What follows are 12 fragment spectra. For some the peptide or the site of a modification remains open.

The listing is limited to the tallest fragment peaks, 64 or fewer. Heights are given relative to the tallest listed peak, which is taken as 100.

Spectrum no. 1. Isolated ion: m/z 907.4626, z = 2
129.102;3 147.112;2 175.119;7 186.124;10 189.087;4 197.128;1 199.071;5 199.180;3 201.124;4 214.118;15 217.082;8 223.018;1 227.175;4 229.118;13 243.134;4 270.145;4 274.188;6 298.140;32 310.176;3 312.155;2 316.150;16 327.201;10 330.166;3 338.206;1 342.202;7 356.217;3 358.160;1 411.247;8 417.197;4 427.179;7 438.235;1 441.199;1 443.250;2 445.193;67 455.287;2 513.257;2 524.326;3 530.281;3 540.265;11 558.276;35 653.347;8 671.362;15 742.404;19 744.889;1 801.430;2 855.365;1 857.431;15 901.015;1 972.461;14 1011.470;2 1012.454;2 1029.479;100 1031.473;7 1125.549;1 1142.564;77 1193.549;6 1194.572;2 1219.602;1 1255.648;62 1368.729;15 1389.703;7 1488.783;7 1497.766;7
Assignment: DTVEILLGDDSMLHVR selected as M+1
Assignment confidence: secure, 99%
Peak labels:
129.102;3 [?] 147.112;2 [?] 175.119;7 [y(1)] 186.124;10 [?] 189.087;4 [a(2)] 197.128;1 [?] 199.071;5 [b(2)-H2O] 199.180;3 [internal IL-CO] 201.124;4 [internal TV] 214.118;15 [?] 217.082;8 [b(2)] 223.018;1 [?] 227.175;4 [internal IL] 229.118;13 [internal VE] 243.134;4 [internal EI] 270.145;4 [?] 274.188;6 [y(2)] 298.140;32 [b(3)-H2O] 310.176;3 [?] 312.155;2 [internal TVE-H2O] 316.150;16 [b(3)] 327.201;10 [?] 330.166;3 [internal TVE] 338.206;1 [internal EIL-H2O] 342.202;7 [internal VEI] 356.217;3 [internal EIL] 358.160;1 [?] 411.247;8 [y(3)] 417.197;4 [a(4)] 427.179;7 [b(4)-H2O] 438.235;1 [?] 441.199;1 [?] 443.250;2 [internal TVEI] 445.193;67 [b(4)] 455.287;2 [internal VEIL] 513.257;2 [?] 524.326;3 [y(4)] 530.281;3 [a(5)] 540.265;11 [b(5)-H2O] 558.276;35 [b(5)] 653.347;8 [b(6)-H2O] 671.362;15 [b(6)] 742.404;19 [y(6)] 744.889;1 [?] 801.430;2 [?] 855.365;1 [?] 857.431;15 [y(7)] 901.015;1 [?] 972.461;14 [y(8)] 1011.470;2 [y(9)-H2O] 1012.454;2 [y(9)-NH3] 1029.479;100 [y(9)] 1031.473;7 [?] 1125.549;1 [?] 1142.564;77 [y(10)] 1193.549;6 [?] 1194.572;2 [?] 1219.602;1 [?] 1255.648;62 [y(11)] 1368.729;15 [y(12)] 1389.703;7 [?] 1488.783;7 [?] 1497.766;7 [y(13)]

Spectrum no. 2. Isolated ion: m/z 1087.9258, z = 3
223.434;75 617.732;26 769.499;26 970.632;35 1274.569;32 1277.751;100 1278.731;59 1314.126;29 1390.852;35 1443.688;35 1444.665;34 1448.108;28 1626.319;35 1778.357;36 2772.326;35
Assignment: VIC[Carbamidomethyl]GAGITDRDDVAKAVELGSYGILVASGIIK selected as M+1
Assignment confidence: uncertain, 60%
Peak labels:
223.434;75 [?] 617.732;26 [?] 769.499;26 [?] 970.632;35 [y(10)] 1274.569;32 [?] 1277.751;100 [y(13)] 1278.731;59 [?] 1314.126;29 [?] 1390.852;35 [y(14)] 1443.688;35 [b(14)] 1444.665;34 [?] 1448.108;28 [?] 1626.319;35 [?] 1778.357;36 [?] 2772.326;35 [?]

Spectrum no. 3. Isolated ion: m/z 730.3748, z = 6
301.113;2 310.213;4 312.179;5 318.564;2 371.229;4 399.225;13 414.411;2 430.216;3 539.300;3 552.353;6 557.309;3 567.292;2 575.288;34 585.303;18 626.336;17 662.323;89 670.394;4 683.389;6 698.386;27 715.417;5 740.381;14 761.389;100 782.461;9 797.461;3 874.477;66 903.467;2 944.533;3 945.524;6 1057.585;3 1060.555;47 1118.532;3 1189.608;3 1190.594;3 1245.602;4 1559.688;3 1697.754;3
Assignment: VMGGKPLVYLDNAATTQKPLAVIDAIHDYYTNYNSNIHR selected as M+1
Assignment confidence: uncertain, 45%
Close rivals: VMGGKPLVYLDN[Deamidated]AATTQKPLAVIDAIHDYYTNYNSNIHR [outside chance, 10%]
Either deamidation, or the instrument picked a heavier isotope.
Peak labels for the first candidate:
301.113;2 [?] 310.213;4 [?] 312.179;5 [y(2)] 318.564;2 [?] 371.229;4 [?] 399.225;13 [?] 414.411;2 [?] 430.216;3 [?] 539.300;3 [y(4)] 552.353;6 [?] 557.309;3 [?] 567.292;2 [?] 575.288;34 [?] 585.303;18 [?] 626.336;17 [y(5)] 662.323;89 [?] 670.394;4 [?] 683.389;6 [b(7)] 698.386;27 [?] 715.417;5 [?] 740.381;14 [y(6)] 761.389;100 [?] 782.461;9 [b(8)] 797.461;3 [?] 874.477;66 [?] 903.467;2 [?] 944.533;3 [?] 945.524;6 [b(9)] 1057.585;3 [?] 1060.555;47 [?] 1118.532;3 [y(9)] 1189.608;3 [?] 1190.594;3 [?] 1245.602;4 [?] 1559.688;3 [y(12)] 1697.754;3 [?]

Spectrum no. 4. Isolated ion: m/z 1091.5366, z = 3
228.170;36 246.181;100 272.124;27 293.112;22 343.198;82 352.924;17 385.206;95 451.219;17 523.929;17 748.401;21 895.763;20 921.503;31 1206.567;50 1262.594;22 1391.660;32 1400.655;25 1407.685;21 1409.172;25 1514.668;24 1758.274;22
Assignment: VKDIYELDDDGNNILFHFSDRVSAFDVK selected as M+1
Assignment confidence: probable, 90%
Peak labels:
228.170;36 [b(2)] 246.181;100 [y(2)] 272.124;27 [?] 293.112;22 [internal YE] 343.198;82 [b(3)] 352.924;17 [?] 385.206;95 [?] 451.219;17 [?] 523.929;17 [?] 748.401;21 [b(6)] 895.763;20 [?] 921.503;31 [y(8)] 1206.567;50 [b(10)] 1262.594;22 [y(22)^2+] 1391.660;32 [?] 1400.655;25 [?] 1407.685;21 [y(12)] 1409.172;25 [?] 1514.668;24 [?] 1758.274;22 [?]

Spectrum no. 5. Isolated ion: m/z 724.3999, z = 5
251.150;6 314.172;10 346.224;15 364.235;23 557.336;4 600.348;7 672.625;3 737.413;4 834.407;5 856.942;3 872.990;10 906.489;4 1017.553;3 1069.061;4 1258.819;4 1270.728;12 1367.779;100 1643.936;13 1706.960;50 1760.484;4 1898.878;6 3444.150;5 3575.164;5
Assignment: HILPDSGGGC[Carbamidomethyl]EIILLHVVPEIPASPVFLERPVR selected as M+1
Assignment confidence: probable, 90%
Peak labels:
251.150;6 [b(2)] 314.172;10 [?] 346.224;15 [b(3)-H2O] 364.235;23 [b(3)] 557.336;4 [?] 600.348;7 [y(10)^2+] 672.625;3 [?] 737.413;4 [?] 834.407;5 [b(9)] 856.942;3 [b(16)^2+] 872.990;10 [?] 906.489;4 [?] 1017.553;3 [?] 1069.061;4 [b(20)^2+] 1258.819;4 [?] 1270.728;12 [y(11)] 1367.779;100 [y(12)] 1643.936;13 [?] 1706.960;50 [y(15)] 1760.484;4 [?] 1898.878;6 [?] 3444.150;5 [?] 3575.164;5 [?]

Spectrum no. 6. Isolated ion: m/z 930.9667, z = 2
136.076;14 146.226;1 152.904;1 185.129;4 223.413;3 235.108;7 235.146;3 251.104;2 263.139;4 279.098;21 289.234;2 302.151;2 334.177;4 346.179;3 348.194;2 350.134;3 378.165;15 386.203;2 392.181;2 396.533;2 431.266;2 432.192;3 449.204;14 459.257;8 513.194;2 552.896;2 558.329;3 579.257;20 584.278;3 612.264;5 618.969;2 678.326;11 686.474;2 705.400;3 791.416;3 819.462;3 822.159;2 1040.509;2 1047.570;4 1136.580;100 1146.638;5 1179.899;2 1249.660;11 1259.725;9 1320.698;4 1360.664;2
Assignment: YDVYAIPTFIVFMN[Ammonia-loss]GK
Assignment confidence: favoured, 70%
Peak labels:
136.076;14 [Y immonium] 146.226;1 [?] 152.904;1 [?] 185.129;4 [internal AI] 223.413;3 [?] 235.108;7 [internal YA] 235.146;3 [?] 251.104;2 [a(2)] 263.139;4 [internal VY] 279.098;21 [b(2)] 289.234;2 [?] 302.151;2 [?] 334.177;4 [internal VYA] 346.179;3 [?] 348.194;2 [internal YAI] 350.134;3 [?] 378.165;15 [b(3)] 386.203;2 [?] 392.181;2 [?] 396.533;2 [?] 431.266;2 [?] 432.192;3 [y(4)] 449.204;14 [internal DVYA] 459.257;8 [internal IPTF] 513.194;2 [?] 552.896;2 [?] 558.329;3 [internal PTFIV] 579.257;20 [y(5)] 584.278;3 [?] 612.264;5 [b(5)] 618.969;2 [?] 678.326;11 [y(6)] 686.474;2 [?] 705.400;3 [internal PTFIVF] 791.416;3 [y(7)] 819.462;3 [?] 822.159;2 [?] 1040.509;2 [?] 1047.570;4 [?] 1136.580;100 [y(10)] 1146.638;5 [?] 1179.899;2 [?] 1249.660;11 [y(11)] 1259.725;9 [?] 1320.698;4 [y(12)] 1360.664;2 [?]

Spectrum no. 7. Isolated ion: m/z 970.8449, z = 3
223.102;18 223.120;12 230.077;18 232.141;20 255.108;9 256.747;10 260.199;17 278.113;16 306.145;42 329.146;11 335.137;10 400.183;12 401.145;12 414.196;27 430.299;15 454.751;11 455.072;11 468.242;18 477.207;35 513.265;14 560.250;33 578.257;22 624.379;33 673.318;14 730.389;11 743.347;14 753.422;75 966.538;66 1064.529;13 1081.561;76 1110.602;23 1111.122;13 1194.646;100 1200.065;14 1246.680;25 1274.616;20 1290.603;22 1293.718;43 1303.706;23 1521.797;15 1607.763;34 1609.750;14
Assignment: [Carbamyl]-VYNGTLAGVDDKLDIVLDNVEGHGILK
Assignment confidence: probable, 90%
Peak labels:
223.102;18 [?] 223.120;12 [?] 230.077;18 [internal DN] 232.141;20 [?] 255.108;9 [?] 256.747;10 [?] 260.199;17 [y(2)] 278.113;16 [internal YN] 306.145;42 [b(2)] 329.146;11 [internal DNV] 335.137;10 [internal YNG] 400.183;12 [internal NVEG] 401.145;12 [?] 414.196;27 [?] 430.299;15 [y(4)] 454.751;11 [?] 455.072;11 [?] 468.242;18 [?] 477.207;35 [b(4)] 513.265;14 [?] 560.250;33 [b(5)-H2O] 578.257;22 [b(5)] 624.379;33 [y(6)] 673.318;14 [b(6)-H2O] 730.389;11 [?] 743.347;14 [?] 753.422;75 [y(7)] 966.538;66 [y(9)] 1064.529;13 [y(10)-NH3] 1081.561;76 [y(10)] 1110.602;23 [y(21)^2+] 1111.122;13 [?] 1194.646;100 [y(11)] 1200.065;14 [?] 1246.680;25 [?] 1274.616;20 [?] 1290.603;22 [?] 1293.718;43 [y(12)] 1303.706;23 [?] 1521.797;15 [?] 1607.763;34 [?] 1609.750;14 [?]

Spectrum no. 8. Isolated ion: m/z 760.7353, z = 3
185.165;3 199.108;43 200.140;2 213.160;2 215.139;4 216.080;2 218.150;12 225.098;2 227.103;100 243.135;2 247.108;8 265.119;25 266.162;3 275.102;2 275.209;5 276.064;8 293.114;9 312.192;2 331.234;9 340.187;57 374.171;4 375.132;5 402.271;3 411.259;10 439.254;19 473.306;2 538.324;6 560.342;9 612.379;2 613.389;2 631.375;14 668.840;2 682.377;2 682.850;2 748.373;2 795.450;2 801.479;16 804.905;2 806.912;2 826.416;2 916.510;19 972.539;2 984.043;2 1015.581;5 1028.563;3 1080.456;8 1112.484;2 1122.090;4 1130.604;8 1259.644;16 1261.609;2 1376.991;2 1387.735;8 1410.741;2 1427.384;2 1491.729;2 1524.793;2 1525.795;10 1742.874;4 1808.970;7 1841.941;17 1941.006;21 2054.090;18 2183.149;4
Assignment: PEIVVMSHKEDVDGLASAALAK
Assignment confidence: secure, 99%
Peak labels:
185.165;3 [internal IV-CO] 199.108;43 [a(2)] 200.140;2 [y(2)-H2O] 213.160;2 [internal IV] 215.139;4 [internal EI-CO] 216.080;2 [?] 218.150;12 [y(2)] 225.098;2 [internal SH] 227.103;100 [b(2)] 243.135;2 [internal EI] 247.108;8 [?] 265.119;25 [?] 266.162;3 [internal HK] 275.102;2 [?] 275.209;5 [?] 276.064;8 [?] 293.114;9 [?] 312.192;2 [a(3)] 331.234;9 [y(3)] 340.187;57 [b(3)] 374.171;4 [?] 375.132;5 [?] 402.271;3 [y(4)] 411.259;10 [a(4)] 439.254;19 [b(4)] 473.306;2 [y(5)] 538.324;6 [b(5)] 560.342;9 [y(6)] 612.379;2 [?] 613.389;2 [?] 631.375;14 [y(7)] 668.840;2 [?] 682.377;2 [?] 682.850;2 [b(12)^2+] 748.373;2 [?] 795.450;2 [?] 801.479;16 [y(9)] 804.905;2 [?] 806.912;2 [?] 826.416;2 [?] 916.510;19 [y(10)] 972.539;2 [?] 984.043;2 [?] 1015.581;5 [y(11)] 1028.563;3 [?] 1080.456;8 [?] 1112.484;2 [?] 1122.090;4 [?] 1130.604;8 [y(12)] 1259.644;16 [y(13)] 1261.609;2 [?] 1376.991;2 [?] 1387.735;8 [y(14)] 1410.741;2 [?] 1427.384;2 [?] 1491.729;2 [?] 1524.793;2 [y(15)] 1525.795;10 [?] 1742.874;4 [y(17)] 1808.970;7 [?] 1841.941;17 [y(18)] 1941.006;21 [y(19)] 2054.090;18 [y(20)] 2183.149;4 [y(21)]

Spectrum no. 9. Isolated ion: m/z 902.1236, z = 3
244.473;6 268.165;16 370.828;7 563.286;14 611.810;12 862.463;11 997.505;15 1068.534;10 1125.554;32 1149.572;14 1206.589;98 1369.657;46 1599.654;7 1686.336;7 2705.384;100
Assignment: ALEQGRN[Deamidated]GGLAGPLYGGTEETTTGVVR
Assignment confidence: favoured, 80%
Close rivals: ALEQ[Deamidated]GRNGGLAGPLYGGTEETTTGVVR [outside chance, 10%]
Too few site-determining ions to place the modification firmly.
Peak labels for the first candidate:
244.473;6 [?] 268.165;16 [internal GPL] 370.828;7 [?] 563.286;14 [b(12)^2+] 611.810;12 [b(13)^2+] 862.463;11 [y(8)] 997.505;15 [b(10)] 1068.534;10 [b(11)] 1125.554;32 [b(12)] 1149.572;14 [y(11)] 1206.589;98 [y(12)] 1369.657;46 [y(13)] 1599.654;7 [?] 1686.336;7 [?] 2705.384;100 [?]

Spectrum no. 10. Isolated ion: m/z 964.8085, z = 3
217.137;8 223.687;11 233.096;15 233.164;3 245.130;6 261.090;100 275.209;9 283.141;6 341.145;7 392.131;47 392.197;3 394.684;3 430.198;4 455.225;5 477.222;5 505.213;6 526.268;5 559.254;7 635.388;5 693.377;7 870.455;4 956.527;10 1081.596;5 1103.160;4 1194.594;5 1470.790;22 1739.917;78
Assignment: MEMIFAAADTAPTAGGFQGFEIFNVKK selected as M+1
Assignment confidence: probable, 90%
Peak labels:
217.137;8 [internal MI-CO] 223.687;11 [?] 233.096;15 [a(2)] 233.164;3 [?] 245.130;6 [internal MI] 261.090;100 [b(2)] 275.209;9 [y(2)] 283.141;6 [?] 341.145;7 [?] 392.131;47 [b(3)] 392.197;3 [?] 394.684;3 [?] 430.198;4 [?] 455.225;5 [?] 477.222;5 [a(4)] 505.213;6 [b(4)] 526.268;5 [?] 559.254;7 [?] 635.388;5 [y(5)] 693.377;7 [?] 870.455;4 [y(16)^2+] 956.527;10 [?] 1081.596;5 [y(9)] 1103.160;4 [?] 1194.594;5 [?] 1470.790;22 [y(13)] 1739.917;78 [y(16)]

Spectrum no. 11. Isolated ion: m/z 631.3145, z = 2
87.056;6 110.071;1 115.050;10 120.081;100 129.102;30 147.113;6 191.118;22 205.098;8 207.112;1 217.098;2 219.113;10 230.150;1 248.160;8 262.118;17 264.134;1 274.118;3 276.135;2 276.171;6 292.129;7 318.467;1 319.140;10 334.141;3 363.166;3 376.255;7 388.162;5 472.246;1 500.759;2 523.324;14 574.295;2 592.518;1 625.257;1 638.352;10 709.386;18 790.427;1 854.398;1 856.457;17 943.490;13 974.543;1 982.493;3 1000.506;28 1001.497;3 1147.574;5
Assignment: [Carbamyl]-AFGSFADFKTK
Assignment confidence: favoured, 80%
Peak labels:
87.056;6 [a(1)] 110.071;1 [?] 115.050;10 [b(1)] 120.081;100 [F immonium] 129.102;30 [y(1)-H2O] 147.113;6 [y(1)] 191.118;22 [internal FA-CO] 205.098;8 [internal FG] 207.112;1 [?] 217.098;2 [?] 219.113;10 [internal FA] 230.150;1 [y(2)-H2O] 248.160;8 [y(2)] 262.118;17 [b(2)] 264.134;1 [?] 274.118;3 [internal FGS-H2O] 276.135;2 [?] 276.171;6 [internal FK] 292.129;7 [internal FGS] 318.467;1 [?] 319.140;10 [b(3)] 334.141;3 [internal FAD] 363.166;3 [internal GSFA] 376.255;7 [y(3)] 388.162;5 [b(4)-H2O] 472.246;1 [y(8)^2+] 500.759;2 [y(9)^2+] 523.324;14 [y(4)] 574.295;2 [y(10)^2+] 592.518;1 [?] 625.257;1 [?] 638.352;10 [y(5)] 709.386;18 [y(6)] 790.427;1 [?] 854.398;1 [?] 856.457;17 [y(7)] 943.490;13 [y(8)] 974.543;1 [?] 982.493;3 [y(9)-H2O] 1000.506;28 [y(9)] 1001.497;3 [?] 1147.574;5 [y(10)]

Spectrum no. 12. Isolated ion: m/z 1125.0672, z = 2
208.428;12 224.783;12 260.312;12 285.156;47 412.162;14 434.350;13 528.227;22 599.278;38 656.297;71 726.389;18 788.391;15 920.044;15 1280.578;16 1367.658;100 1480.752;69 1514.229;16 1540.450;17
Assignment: [Carbamyl]-GALDQAGIIGADSYEELTAALK
Assignment confidence: uncertain, 40%
Peak labels:
208.428;12 [?] 224.783;12 [?] 260.312;12 [?] 285.156;47 [b(3)] 412.162;14 [?] 434.350;13 [?] 528.227;22 [?] 599.278;38 [b(6)] 656.297;71 [b(7)] 726.389;18 [?] 788.391;15 [?] 920.044;15 [?] 1280.578;16 [?] 1367.658;100 [y(13)] 1480.752;69 [y(14)] 1514.229;16 [?] 1540.450;17 [?]

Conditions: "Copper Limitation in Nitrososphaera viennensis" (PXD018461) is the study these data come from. Species sampled: Nitrososphaera viennensis EN76. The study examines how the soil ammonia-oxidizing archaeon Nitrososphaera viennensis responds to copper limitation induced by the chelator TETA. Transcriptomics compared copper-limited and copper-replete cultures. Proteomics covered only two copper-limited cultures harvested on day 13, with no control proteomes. Cleavage enzyme: trypsin. Instrument: Q Exactive Plus. Fragments with a clear isotope pattern were recalculated as singly charged ions.